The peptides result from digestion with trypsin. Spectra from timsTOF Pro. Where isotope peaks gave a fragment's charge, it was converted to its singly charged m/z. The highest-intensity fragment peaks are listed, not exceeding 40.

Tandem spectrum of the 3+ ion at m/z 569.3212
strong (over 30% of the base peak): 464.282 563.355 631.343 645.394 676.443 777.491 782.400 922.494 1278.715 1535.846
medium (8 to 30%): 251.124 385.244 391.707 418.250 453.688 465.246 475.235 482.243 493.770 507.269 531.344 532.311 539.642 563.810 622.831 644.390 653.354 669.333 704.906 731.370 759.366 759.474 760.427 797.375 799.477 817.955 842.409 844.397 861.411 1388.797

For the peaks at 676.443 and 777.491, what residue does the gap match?
Observed 101.048, residue mass 101.048, matched to threonine (T).

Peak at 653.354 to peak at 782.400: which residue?
For a gap of 129.046, the match is glutamate (E), with residue mass 129.043.

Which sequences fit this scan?
AVEKPQEFTIVAFVK (prob. 0.99)

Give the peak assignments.
mz,ion
385.244,internal TIVA
391.707,b7(2+)
464.282,y4
465.246,b8(2+)
563.355,y5
631.343,y11-17(2+)
653.354,b6
676.443,y6
759.474,y7-18
777.491,y7
782.400,b7
817.955,y14(2+)
1278.715,y11
1388.797,y12-18
1535.846,y13

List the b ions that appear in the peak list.
b6, b7 and b8.